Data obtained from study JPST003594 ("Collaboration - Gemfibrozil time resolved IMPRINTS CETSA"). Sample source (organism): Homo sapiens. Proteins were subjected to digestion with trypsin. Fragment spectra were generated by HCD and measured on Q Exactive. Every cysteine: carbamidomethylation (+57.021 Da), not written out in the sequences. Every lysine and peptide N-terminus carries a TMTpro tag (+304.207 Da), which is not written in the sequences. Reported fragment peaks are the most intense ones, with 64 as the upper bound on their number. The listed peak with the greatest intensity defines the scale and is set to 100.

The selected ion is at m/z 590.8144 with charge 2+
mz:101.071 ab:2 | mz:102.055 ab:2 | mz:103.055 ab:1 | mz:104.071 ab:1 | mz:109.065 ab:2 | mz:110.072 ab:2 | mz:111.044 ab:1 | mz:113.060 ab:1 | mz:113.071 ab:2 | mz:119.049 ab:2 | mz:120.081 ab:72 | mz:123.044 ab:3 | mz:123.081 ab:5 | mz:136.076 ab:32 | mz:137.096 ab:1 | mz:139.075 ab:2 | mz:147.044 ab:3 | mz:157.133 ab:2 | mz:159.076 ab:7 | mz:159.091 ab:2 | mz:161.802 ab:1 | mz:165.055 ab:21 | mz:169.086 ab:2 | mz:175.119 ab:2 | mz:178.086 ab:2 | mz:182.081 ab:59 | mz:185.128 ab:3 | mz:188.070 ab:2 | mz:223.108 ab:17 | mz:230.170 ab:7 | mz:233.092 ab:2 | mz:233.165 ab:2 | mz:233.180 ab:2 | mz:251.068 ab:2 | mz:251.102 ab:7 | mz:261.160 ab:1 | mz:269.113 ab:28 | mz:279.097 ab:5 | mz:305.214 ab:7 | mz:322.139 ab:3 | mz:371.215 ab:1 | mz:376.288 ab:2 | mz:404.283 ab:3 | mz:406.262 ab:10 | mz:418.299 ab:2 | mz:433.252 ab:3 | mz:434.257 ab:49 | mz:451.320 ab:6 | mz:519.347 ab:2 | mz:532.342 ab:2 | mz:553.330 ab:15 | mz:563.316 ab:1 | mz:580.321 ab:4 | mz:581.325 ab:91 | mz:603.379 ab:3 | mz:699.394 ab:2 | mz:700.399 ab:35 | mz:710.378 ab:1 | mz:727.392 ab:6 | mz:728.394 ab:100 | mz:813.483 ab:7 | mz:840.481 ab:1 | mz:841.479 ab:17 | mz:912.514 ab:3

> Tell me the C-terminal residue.
Y = tyrosine.

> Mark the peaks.
728.39 -> b3, 581.33 -> b2, 120.08 -> imm F, 182.08 -> y1, 434.26 -> b1, 700.40 -> a3, 136.08 -> imm Y, 269.11 -> y2, 841.48 -> b4, 553.33 -> a2, 406.26 -> a1, 159.08 -> internal-AS, 251.10 -> y2-18, 305.21 -> whole tag, 813.48 -> a4, 912.51 -> b5, 322.14 -> y3-18, 185.13 -> internal-LA, 102.06 -> imm E, 157.13 -> internal-LA-28, 233.17 -> internal-FL-28, 261.16 -> internal-FL, 563.32 -> b2-18, 710.38 -> b3-18

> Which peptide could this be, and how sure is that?
* EFFLASY	0.98

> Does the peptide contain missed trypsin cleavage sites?
Zero.

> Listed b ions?
b1, b2, b3, b4 and b5.